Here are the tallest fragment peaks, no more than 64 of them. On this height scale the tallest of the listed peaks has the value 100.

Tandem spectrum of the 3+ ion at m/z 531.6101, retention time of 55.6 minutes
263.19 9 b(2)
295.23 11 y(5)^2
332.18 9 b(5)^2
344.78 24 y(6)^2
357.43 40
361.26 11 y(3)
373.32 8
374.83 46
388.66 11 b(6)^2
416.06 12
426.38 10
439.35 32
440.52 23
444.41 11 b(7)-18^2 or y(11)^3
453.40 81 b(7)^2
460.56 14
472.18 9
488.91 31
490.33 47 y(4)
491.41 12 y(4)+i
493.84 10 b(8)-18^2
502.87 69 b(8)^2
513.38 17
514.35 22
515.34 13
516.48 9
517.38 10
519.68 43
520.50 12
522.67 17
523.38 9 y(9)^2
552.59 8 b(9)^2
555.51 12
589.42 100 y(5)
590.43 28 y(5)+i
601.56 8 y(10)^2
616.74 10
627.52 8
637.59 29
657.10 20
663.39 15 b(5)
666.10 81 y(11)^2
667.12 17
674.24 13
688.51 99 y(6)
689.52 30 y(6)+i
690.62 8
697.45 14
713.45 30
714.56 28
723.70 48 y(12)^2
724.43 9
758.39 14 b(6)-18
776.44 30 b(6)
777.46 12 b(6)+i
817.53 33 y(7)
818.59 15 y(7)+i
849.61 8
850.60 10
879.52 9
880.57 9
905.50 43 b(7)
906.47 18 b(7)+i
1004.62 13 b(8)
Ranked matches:
* FDERDIEVVETLK (99%)
Bonds covered: 10 of 12 | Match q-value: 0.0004 | Precursor neutral mass: 1591.808 Da

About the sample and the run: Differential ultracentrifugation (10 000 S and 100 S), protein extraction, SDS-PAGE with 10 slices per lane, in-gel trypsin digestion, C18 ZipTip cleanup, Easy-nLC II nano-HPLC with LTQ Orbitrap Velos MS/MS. Experimental condition: run type: fraction series; organism: Methanosaeta and Candidatus Velamenicoccus archaeovorus (enrichment culture); material: cells; medium: methanogenic medium with limonene as carbon source; fraction: gel slice 10. Protease used: trypsin. Acquisition: CID on LTQ Orbitrap Velos. Fragment m/z values are accurate only to about 0.5.